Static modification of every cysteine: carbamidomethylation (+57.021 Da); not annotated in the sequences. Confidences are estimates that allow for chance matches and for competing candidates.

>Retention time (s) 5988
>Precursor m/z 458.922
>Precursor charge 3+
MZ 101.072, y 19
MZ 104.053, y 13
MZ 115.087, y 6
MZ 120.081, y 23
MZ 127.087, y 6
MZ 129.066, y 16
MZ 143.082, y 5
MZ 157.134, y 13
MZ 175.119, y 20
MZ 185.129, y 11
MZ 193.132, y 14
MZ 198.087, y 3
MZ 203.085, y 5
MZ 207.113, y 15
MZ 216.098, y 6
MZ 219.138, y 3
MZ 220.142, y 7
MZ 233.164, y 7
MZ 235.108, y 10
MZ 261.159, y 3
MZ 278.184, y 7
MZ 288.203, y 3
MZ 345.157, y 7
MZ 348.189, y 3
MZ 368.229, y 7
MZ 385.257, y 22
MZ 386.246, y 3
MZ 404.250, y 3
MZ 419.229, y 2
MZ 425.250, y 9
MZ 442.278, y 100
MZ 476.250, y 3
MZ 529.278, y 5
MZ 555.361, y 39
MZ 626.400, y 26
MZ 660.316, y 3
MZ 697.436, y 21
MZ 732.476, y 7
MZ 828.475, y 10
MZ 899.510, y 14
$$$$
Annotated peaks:
a2	101.07
immonium M	104.05
internal AA-28	115.09
immonium F	120.08
b2	129.07
internal AA	143.08
internal IA-28	157.13
y1	175.12
internal IA	185.13
y3(2+)	193.13
b3-18	198.09
internal AM	203.09
internal SF-28	207.11
b3	216.10
internal FI-28	233.16
internal SF	235.11
internal FI	261.16
y5(2+)	278.18
y2	288.20
b4-18	345.16
internal SFI	348.19
y3-17	368.23
y3	385.26
internal ASFI	419.23
y4-17	425.25
y4	442.28
b5	476.25
b6-18	529.28
y5	555.36
y6	626.40
b7-18	660.32
y7	697.44
y8	828.48
y9	899.51
Leading candidate: GASFIAMAALGPLR, probability 99%
Modifications: none
Molecular formula: C62H103N17O16S
Calculated monoisotopic mass: 1373.7489 Da
Bond coverage: 11 of 13

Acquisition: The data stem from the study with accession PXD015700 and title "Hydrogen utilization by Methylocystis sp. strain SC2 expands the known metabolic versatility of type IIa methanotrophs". The sample was sourced from Methylocystis hydrogenophila. Sample details: strain: SC2; material: cells. The protease used was trypsin. The peptides were measured on Q Exactive.